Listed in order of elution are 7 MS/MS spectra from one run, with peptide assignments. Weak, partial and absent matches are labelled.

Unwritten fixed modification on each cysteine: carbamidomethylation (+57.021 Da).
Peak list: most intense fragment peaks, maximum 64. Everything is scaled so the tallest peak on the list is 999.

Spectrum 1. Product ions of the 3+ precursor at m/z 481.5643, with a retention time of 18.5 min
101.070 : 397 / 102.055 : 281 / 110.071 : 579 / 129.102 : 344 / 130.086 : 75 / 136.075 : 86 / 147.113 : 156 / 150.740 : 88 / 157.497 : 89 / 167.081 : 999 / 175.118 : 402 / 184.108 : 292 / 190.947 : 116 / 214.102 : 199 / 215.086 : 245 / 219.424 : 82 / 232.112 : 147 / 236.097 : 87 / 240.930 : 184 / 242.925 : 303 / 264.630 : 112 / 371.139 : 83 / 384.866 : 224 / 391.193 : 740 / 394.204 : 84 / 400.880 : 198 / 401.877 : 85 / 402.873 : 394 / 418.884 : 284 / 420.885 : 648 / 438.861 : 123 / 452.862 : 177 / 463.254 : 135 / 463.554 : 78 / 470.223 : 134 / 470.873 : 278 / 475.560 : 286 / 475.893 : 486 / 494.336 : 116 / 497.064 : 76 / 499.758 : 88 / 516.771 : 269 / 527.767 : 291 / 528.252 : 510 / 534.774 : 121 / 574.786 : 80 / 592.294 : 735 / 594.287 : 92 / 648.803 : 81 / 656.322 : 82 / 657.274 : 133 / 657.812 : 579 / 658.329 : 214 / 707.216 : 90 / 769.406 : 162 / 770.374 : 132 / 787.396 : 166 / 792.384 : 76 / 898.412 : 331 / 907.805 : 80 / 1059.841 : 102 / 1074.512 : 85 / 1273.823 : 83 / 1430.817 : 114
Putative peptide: QMEERLQHSER [confident]
Error: -1.5 ppm; Matched intensity: 45%; Protein: RUN and FYVE domain-containing protein 1 (RUFY1, Q96T51)
Fragment annotation: 175.118 (y1), 391.193 (y3), 528.252 (y4), 264.630 (y4^2+), 656.322 (y5), 769.406 (y6), 463.254 (y7^2+), 527.767 (y8^2+), 592.294 (y9^2+), 657.812 (y10^2+), 648.803 (y10-18^2+), 371.139 (b3-18), 657.274 (b5-17), 898.412 (b7-17), 101.070 (a1), 232.112 (a2), 475.560 (precursor-18^3+), 475.893 (precursor-17^3+), 102.055 (immonium E), 110.071 (immonium H)

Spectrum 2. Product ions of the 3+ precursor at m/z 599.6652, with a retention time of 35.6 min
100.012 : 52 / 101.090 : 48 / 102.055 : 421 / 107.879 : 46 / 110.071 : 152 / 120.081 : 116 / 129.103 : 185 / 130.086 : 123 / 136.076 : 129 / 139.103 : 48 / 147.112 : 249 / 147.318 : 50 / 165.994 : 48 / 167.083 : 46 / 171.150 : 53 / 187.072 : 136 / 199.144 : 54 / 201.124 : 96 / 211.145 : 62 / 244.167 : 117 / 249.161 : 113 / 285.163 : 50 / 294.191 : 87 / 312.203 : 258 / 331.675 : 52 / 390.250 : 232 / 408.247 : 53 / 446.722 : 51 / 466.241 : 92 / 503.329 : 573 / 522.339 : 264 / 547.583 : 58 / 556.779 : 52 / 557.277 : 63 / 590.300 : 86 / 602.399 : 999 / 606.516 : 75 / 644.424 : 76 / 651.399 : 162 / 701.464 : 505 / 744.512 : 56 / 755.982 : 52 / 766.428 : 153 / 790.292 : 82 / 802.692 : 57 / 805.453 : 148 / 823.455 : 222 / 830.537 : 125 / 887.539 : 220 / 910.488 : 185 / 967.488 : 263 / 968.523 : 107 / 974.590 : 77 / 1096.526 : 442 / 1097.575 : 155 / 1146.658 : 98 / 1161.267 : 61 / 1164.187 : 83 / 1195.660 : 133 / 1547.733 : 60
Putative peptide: (ac)-RIPIEDGSGEVVLSRK [confident]
Error: -3.0 ppm; Matched intensity: 59%; Protein: Complement C3 (C3, P01024)
Fragment annotation: 147.112 (y1), 390.250 (y3), 503.329 (y4), 602.399 (y5), 701.464 (y6), 887.539 (y8), 312.203 (b2), 522.339 (b4), 967.488 (b9), 1096.526 (b10), 129.103 (y1-18), 130.086 (y1-17), 294.191 (b2-18), 171.150 (internal VV-28), 187.072 (internal GE), 199.144 (internal VV), 201.124 (internal LS), 211.145 (internal IP), 102.055 (immonium E)

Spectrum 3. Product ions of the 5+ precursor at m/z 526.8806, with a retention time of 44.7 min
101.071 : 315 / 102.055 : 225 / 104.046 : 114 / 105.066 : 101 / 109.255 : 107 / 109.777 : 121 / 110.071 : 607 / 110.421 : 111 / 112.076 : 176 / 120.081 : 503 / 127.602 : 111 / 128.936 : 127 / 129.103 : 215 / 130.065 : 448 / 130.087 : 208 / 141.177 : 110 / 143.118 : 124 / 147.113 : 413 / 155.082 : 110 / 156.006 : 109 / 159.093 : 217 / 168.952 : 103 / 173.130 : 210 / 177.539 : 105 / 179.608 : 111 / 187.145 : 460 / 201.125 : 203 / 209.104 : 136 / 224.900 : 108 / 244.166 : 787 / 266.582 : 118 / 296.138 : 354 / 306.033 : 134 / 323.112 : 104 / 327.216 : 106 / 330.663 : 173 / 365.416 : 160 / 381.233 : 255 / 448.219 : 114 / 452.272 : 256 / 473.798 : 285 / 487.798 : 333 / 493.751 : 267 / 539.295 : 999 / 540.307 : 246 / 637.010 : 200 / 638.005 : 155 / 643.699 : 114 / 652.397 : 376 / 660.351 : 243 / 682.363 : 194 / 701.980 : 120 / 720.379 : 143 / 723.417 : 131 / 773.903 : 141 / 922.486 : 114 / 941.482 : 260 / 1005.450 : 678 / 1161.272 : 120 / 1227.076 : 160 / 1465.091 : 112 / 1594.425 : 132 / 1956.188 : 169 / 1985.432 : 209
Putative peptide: RLGM(ox)WTEDPRRPLPWALSAHPK [probable]
Error: -1.3 ppm; Matched intensity: 36%; Protein: Methylenetetrahydrofolate reductase (NADPH) (MTHFR, P42898)
Fragment annotation: 147.113 (y1), 244.166 (y2), 539.295 (y5), 723.417 (y7), 327.216 (b3), 1005.450 (b8), 660.351 (b16^3+), 129.103 (y1-18), 130.087 (y1-17), 296.138 (internal SAH), 102.055 (immonium E), 110.071 (immonium H), 159.093 (immonium W)

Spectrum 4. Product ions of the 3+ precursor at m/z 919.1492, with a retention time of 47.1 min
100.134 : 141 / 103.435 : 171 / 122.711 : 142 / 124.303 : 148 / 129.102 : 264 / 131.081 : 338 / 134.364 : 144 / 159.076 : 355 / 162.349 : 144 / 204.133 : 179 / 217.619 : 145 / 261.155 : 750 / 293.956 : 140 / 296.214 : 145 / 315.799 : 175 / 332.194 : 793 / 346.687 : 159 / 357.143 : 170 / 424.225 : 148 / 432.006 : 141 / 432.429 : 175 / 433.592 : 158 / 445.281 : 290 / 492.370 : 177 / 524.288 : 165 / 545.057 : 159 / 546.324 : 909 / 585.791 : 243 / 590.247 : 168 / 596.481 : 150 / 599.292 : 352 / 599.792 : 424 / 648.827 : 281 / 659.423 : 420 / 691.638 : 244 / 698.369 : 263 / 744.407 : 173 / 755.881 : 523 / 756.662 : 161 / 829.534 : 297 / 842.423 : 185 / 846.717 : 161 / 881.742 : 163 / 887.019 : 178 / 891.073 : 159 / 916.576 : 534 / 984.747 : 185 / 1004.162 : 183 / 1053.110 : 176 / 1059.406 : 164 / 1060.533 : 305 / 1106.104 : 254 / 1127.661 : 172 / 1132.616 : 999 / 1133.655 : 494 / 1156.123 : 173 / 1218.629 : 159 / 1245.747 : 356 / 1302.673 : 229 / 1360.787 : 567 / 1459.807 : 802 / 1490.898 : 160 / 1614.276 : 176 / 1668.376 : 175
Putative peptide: SADTQSISRNHVVDISESGLITIAGGK [probable]
Error: +4.0 ppm; Matched intensity: 40%; Protein: Glycerol-3-phosphate dehydrogenase, mitochondrial (GPD2, P43304)
Fragment annotation: 204.133 (y2), 261.155 (y3), 131.081 (y3^2+), 332.194 (y4), 445.281 (y5), 546.324 (y6), 1132.616 (y12), 1459.807 (y15), 159.076 (b2), 590.247 (b6), 599.292 (b11^2+), 648.827 (b12^2+), 129.102 (y1-18), 357.143 (b4-18), 599.792 (b11^2+ isotope)

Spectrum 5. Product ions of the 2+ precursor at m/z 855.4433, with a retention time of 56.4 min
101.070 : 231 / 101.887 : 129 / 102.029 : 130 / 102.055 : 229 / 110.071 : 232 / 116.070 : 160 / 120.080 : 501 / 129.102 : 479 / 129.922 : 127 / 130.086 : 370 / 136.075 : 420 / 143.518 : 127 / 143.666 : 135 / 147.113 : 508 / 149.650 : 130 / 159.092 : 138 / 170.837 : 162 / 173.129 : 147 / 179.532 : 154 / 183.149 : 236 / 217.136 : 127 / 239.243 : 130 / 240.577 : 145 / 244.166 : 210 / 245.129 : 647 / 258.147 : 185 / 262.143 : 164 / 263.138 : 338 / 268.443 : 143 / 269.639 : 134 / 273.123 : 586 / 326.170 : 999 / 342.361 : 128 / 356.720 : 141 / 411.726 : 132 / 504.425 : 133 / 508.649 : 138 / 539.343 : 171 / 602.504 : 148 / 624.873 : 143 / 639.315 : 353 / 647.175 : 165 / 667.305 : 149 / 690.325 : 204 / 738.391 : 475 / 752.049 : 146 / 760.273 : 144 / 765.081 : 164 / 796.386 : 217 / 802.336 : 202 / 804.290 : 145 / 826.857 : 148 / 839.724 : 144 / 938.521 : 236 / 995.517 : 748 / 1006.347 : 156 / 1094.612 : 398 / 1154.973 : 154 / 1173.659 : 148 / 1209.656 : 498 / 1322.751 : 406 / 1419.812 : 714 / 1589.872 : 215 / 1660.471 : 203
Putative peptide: (ac)-TFPLDVGSIVGYSGQK [probable]
Error: +2.8 ppm; Matched intensity: 39%; Protein: Prolyl endopeptidase (PREP, P48147)
Fragment annotation: 147.113 (y1), 639.315 (y6), 738.391 (y7), 995.517 (y10), 129.102 (y1-18), 130.086 (y1-17), 258.147 (y2-17), 273.123 (b2-18), 116.070 (a1), 263.138 (a2), 326.170 (internal PLD), 101.070 (immonium Q), 120.080 (immonium F), 136.075 (immonium Y)

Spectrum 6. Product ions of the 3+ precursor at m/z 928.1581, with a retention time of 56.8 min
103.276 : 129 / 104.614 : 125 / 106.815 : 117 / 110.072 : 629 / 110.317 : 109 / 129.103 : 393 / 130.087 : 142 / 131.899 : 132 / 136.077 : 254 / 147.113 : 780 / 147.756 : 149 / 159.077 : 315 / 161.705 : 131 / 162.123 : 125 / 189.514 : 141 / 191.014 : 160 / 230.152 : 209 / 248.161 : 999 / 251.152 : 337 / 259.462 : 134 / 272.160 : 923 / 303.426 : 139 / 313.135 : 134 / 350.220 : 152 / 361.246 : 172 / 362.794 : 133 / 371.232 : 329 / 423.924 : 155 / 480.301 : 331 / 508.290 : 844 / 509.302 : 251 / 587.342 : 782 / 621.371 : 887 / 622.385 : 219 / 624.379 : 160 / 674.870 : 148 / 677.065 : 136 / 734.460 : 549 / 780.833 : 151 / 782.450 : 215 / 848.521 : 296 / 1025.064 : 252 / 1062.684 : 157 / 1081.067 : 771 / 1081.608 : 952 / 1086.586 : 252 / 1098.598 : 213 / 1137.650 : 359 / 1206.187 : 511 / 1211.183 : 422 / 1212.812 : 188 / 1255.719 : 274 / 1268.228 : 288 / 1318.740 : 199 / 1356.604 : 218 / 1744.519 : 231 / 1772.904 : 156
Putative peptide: SAIVHLINYQDDAELATRALPELTK via the M+1 peak [likely]; alternatively SAIVHLINYQ(deam)DDAELATRALPELTK [unlikely]
The 1 Da shift has two readings: isotope or deamidation.
Protein: Junction plakoglobin (JUP, P14923)
Fragment annotation (top candidate): 147.113 (y1), 248.161 (y2), 361.246 (y3), 587.342 (y5), 1081.067 (y19^2+), 159.077 (b2), 272.160 (b3), 371.232 (b4), 508.290 (b5), 621.371 (b6), 734.460 (b7), 129.103 (y1-18), 130.087 (y1-17), 230.152 (y2-18), 251.152 (internal HL), 350.220 (internal IVH), 110.072 (immonium H), 136.077 (immonium Y)

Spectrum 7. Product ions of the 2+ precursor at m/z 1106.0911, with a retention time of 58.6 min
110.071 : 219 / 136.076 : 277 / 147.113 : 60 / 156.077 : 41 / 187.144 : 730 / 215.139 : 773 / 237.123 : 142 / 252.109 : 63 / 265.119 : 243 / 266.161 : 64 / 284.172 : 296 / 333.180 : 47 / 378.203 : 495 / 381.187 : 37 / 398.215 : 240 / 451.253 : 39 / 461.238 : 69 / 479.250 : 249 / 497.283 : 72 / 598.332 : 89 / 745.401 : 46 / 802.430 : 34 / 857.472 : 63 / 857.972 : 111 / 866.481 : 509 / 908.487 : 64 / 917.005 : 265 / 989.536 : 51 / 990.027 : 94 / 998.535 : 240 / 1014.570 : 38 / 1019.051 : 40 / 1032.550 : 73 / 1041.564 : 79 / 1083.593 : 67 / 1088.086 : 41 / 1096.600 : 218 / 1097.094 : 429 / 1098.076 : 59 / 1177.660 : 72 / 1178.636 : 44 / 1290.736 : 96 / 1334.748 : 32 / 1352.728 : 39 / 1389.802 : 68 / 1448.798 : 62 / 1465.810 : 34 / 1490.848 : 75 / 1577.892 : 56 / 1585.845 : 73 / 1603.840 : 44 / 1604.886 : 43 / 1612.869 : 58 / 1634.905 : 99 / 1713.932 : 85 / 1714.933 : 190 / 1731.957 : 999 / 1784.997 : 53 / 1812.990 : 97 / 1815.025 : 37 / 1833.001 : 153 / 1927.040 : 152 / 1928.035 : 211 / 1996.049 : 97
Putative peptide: TIYTPGSTVLYRIFTVNHK via the M+1 peak [probable]
Matched intensity: 91%; Protein: Complement C3 (C3, P01024)
Fragment annotation: 147.113 (y1), 284.172 (y2), 398.215 (y3), 497.283 (y4), 598.332 (y5), 745.401 (y6), 1177.660 (y9), 1290.736 (y10), 1389.802 (y11), 1490.848 (y12), 1577.892 (y13), 1634.905 (y14), 1731.957 (y15), 866.481 (y15^2+), 1833.001 (y16), 917.005 (y16^2+), 998.535 (y17^2+), 215.139 (b2), 378.203 (b3), 479.250 (b4), 1352.728 (b12), 1465.810 (b13), 1612.869 (b14), 1713.932 (b15), 857.472 (b15^2+), 1812.990 (b16), 1927.040 (b17), 1032.550 (b18^2+), 266.161 (y2-18), 381.187 (y3-17), 1714.933 (y15-17), 857.972 (y15-17^2+), 908.487 (y16-17^2+), 989.536 (y17-18^2+), 990.027 (y17-17^2+), 461.238 (b4-18), 187.144 (a2), 451.253 (a4), 1784.997 (a16), 1096.600 (precursor-18^2+), 1097.094 (precursor-17^2+), 237.123 (internal YT-28), 252.109 (internal NH), 265.119 (internal YT), 110.071 (immonium H), 136.076 (immonium Y), 1928.035 (b17 isotope)

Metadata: The biological source of the sample is Homo sapiens. Proteins were proteolysed with trypsin. Fragment ions were generated by HCD.